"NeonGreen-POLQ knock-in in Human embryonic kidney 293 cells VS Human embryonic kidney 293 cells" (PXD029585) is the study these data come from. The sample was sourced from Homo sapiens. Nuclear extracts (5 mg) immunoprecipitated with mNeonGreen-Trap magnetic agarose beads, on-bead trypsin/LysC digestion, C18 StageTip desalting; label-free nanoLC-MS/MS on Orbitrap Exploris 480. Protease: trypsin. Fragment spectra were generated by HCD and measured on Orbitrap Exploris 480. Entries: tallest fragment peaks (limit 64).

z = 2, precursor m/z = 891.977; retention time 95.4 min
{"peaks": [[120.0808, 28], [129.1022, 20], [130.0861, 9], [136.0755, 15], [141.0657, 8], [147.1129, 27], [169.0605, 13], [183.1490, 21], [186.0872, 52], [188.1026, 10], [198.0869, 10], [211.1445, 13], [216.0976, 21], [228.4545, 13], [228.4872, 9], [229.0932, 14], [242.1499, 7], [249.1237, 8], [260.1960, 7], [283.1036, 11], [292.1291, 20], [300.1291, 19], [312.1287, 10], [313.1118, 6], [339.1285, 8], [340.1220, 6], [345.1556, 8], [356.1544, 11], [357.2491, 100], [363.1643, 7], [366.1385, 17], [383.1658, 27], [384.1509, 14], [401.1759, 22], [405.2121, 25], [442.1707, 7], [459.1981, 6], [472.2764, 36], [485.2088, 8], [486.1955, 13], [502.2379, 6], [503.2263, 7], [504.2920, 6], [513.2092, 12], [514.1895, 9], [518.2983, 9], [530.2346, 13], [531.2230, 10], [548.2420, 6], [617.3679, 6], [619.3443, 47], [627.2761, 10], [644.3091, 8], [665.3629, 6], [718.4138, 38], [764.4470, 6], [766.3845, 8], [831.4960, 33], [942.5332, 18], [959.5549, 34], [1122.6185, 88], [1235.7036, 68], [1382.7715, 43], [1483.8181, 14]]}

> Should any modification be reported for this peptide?
No, nothing to report.

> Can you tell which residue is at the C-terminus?
K, lysine.

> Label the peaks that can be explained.
147.1129: y1 +K
260.1960: y2 +I
357.2491: y3 +P
472.2764: y4 +D
619.3443: y5 +F
718.4138: y6 +V
831.4960: y7 +L
959.5549: y8 +Q
1122.6185: y9 +Y
1235.7036: y10 +L
1382.7715: y11 +F
1483.8181: y12 +T
186.0872: b2 +AN
300.1291: b3 +N
401.1759: b4 +T
548.2420: b5 +F
129.1022: y1-H2O
130.0861: y1-NH3
942.5332: y8-NH3
169.0605: b2-NH3
283.1036: b3-NH3
383.1658: b4-H2O
384.1509: b4-NH3
530.2346: b5-H2O
531.2230: b5-NH3
644.3091: b6-NH3
183.1490: int(PI-CO)
188.1026: int(NT-CO)
198.0869: int(NT-H2O)
211.1445: int(PI)
216.0976: int(NT)
229.0932: int(NN)
242.1499: int(QL)
249.1237: int(TF)
292.1291: int(YQ)
345.1556: int(NTF-H2O)
363.1643: int(NTF)
405.2121: int(LYQ)
518.2983: int(LYQL)
120.0808: imm F
136.0755: imm Y

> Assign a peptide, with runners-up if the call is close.
ANNTFLYQLVFDPIK, 99%